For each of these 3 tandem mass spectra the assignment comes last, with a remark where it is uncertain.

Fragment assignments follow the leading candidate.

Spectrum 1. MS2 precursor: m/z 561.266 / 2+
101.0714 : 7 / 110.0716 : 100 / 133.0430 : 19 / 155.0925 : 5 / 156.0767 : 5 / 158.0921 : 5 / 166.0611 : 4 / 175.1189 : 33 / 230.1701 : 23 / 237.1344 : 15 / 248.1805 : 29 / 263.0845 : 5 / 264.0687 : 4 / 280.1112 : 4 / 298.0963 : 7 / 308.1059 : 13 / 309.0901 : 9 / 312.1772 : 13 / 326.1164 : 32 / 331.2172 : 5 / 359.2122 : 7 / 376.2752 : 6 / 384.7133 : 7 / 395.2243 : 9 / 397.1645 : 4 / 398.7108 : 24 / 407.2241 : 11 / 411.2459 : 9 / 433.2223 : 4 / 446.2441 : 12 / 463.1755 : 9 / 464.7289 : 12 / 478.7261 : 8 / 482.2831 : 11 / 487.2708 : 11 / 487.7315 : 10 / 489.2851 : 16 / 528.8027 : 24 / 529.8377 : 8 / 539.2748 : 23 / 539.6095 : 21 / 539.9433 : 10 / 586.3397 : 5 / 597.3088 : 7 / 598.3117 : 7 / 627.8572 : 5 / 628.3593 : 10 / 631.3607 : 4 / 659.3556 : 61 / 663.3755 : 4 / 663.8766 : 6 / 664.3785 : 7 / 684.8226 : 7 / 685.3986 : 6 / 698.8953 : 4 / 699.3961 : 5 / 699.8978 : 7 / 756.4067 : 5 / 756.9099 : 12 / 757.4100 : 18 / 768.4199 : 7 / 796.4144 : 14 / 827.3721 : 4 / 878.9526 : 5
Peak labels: 326.1164 is y2 +C[Carbamidomethyl]F; 463.1755 is y3 +H; 659.3556 is b4; 796.4144 is b5 +H; 398.7108 is b5^2+; 478.7261 is b6^2+ +C[Carbamidomethyl]; 308.1059 is y2-H2O; 631.3607 is a4; 768.4199 is a5; 397.1645 is internal VHC[Carbamidomethyl]; 110.0716 is H immonium; 133.0430 is C(cam) immonium; 230.1701 is whole tag
Ranking: {"[TMT6plex]-NTDVHC[Carbamidomethyl]F": "75%"}

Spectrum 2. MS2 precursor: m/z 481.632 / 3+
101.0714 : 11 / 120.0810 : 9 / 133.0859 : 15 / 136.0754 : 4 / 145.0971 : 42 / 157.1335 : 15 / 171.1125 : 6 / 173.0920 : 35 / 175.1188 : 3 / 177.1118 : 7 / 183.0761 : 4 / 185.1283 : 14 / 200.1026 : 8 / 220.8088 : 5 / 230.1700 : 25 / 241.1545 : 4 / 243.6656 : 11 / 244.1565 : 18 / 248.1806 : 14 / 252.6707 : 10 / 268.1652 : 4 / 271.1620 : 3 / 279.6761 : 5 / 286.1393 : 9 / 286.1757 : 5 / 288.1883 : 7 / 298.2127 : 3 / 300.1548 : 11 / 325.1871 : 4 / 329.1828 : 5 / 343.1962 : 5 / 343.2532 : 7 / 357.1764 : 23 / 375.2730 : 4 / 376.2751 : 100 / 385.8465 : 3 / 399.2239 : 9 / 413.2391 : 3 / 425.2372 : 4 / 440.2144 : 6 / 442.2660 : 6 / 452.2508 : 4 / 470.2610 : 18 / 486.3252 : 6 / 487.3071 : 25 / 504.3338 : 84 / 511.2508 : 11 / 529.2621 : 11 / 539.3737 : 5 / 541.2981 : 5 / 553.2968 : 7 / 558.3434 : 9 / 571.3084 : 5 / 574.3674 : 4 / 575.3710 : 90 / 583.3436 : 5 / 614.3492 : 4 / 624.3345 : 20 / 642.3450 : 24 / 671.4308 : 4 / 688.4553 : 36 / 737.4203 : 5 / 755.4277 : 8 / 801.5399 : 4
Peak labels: 376.2751 is y1 +K[TMT6plex]; 504.3338 is y2 +Q; 252.6707 is y2^2+; 575.3710 is y3 +A; 288.1883 is y3^2+; 688.4553 is y4 +L; 801.5399 is y5 +I; 173.0920 is b2 +TA; 286.1757 is b3 +I; 343.1962 is b4 +G; 571.3084 is b6 +LD; 642.3450 is b7 +A; 755.4277 is b8 +I; 486.3252 is y2-H2O; 487.3071 is y2-NH3; 244.1565 is y2-NH3^2+; 558.3434 is y3-NH3; 279.6761 is y3-NH3^2+; 268.1652 is b3-H2O; 325.1871 is b4-H2O; 553.2968 is b6-H2O; 624.3345 is b7-H2O; 737.4203 is b8-H2O; 145.0971 is a2; 614.3492 is a7; 157.1335 is internal AI-CO; 171.1125 is internal IG; 185.1283 is internal AI; 200.1026 is internal AQ; 286.1393 is internal GLD; 298.2127 is internal AIL; 300.1548 is internal LDA; 357.1764 is internal GLDA; 399.2239 is internal IGLD; 413.2391 is internal LDAI; 101.0714 is Q immonium; 230.1700 is whole tag
Ranking: {"TAIGLDAILAQK[TMT6plex]": "99%"}
Theoretical neutral mass: 1441.8707 Da
Matched intensity: 79%

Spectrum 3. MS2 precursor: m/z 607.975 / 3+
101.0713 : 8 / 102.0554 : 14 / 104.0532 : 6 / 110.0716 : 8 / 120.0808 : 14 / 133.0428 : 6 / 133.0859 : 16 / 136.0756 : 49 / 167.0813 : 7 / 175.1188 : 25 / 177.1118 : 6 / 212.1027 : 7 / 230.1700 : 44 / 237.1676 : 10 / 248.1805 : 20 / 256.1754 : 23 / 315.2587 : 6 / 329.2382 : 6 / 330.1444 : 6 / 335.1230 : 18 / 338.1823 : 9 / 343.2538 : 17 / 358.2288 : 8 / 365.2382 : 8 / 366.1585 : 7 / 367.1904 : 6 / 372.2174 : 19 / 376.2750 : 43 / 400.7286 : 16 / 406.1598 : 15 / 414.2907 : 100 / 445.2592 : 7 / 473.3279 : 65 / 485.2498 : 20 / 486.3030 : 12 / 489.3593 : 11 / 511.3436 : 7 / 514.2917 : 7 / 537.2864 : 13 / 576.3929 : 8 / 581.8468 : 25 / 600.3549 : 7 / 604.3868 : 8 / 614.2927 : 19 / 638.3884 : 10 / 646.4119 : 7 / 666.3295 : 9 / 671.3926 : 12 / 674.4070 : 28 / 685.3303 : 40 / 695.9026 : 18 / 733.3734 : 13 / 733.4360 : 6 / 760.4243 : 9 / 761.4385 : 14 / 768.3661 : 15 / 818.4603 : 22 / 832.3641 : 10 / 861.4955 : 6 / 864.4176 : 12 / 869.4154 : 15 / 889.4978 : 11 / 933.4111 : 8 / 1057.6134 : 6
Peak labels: 175.1188 is y1 +R; 338.1823 is y2 +Y; 485.2498 is y3 +F; 614.2927 is y4 +E; 685.3303 is y5 +A; 832.3641 is y6 +M[Oxidation]; 933.4111 is y7 +T; 343.2538 is b1 +[TMT6plex]-I; 414.2907 is b2 +A; 511.3436 is b3 +P; 674.4070 is b4 +Y; 761.4385 is b5 +S; 818.4603 is b6 +G; 889.4978 is b7 +A; 768.3661 is y6-CH4SO; 869.4154 is y7-CH4SO; 315.2587 is a1; 646.4119 is a4; 102.0554 is E immonium; 104.0532 is M immonium; 120.0808 is F immonium; 136.0756 is Y immonium; 230.1700 is whole tag
Ranking: {"[TMT6plex]-IAPYSGATM[Oxidation]AEFYR": "99%"}
Theoretical neutral mass: 1820.8970 Da
Matched intensity: 49%

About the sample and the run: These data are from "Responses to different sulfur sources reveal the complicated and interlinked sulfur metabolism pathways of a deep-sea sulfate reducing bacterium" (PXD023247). The analysed material came from Oceanidesulfovibrio marinus. Proteins were subjected to digestion with trypsin. Fragmentation by HCD; spectra measured on Q Exactive Plus.